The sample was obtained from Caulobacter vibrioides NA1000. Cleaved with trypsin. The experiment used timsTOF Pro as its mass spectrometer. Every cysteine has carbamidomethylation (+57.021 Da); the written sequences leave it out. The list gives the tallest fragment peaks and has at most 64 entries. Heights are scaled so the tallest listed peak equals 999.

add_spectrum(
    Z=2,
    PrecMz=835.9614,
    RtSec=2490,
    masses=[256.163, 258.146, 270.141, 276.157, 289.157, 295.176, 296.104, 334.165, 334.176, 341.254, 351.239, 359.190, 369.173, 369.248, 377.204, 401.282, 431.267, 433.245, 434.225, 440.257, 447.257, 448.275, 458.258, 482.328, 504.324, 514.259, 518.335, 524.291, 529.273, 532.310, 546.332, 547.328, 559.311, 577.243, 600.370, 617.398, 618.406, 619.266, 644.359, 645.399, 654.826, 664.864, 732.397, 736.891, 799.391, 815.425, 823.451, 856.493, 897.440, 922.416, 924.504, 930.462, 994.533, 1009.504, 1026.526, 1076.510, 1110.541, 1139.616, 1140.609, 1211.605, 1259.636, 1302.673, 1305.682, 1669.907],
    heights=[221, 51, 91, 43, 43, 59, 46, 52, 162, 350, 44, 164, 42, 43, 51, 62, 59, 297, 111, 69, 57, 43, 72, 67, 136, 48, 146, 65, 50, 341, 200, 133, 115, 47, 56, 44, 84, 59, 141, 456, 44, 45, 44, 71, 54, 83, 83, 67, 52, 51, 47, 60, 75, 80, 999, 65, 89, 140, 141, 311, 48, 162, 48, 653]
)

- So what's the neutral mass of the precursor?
  1669.908 Da [(m/z − 1.00728) × 2].

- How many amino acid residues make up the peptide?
  16 residues in total.

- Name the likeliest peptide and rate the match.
  #1 VVGIYLPNGNPIGTEK (99%)

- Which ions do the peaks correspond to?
  m/z 276.157: y(2)
m/z 377.204: y(3)
m/z 434.225: y(4)
m/z 644.359: y(6)
m/z 815.425: y(8)
m/z 1026.526: y(10)
m/z 1139.616: y(11)
m/z 1302.673: y(12)
m/z 736.891: y(14)^2
m/z 256.163: b(3)
m/z 369.248: b(4)
m/z 532.310: b(5)
m/z 645.399: b(6)
m/z 856.493: b(8)
m/z 258.146: y(2)-H2O
m/z 359.190: y(3)-H2O
m/z 1009.504: y(10)-NH3
m/z 351.239: b(4)-H2O
m/z 341.254: a(4)
m/z 334.176: GIY internal
m/z 433.245: VGIY internal
m/z 447.257: GIYL internal

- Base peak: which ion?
  m/z 1026.526: y(10), the last 10 residues (PNGNPIGTEK), charge 1+.

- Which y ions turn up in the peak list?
  y2, y3, y4, y6, y8, y10, y11, y12 and y14.

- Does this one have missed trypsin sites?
  Count: 0.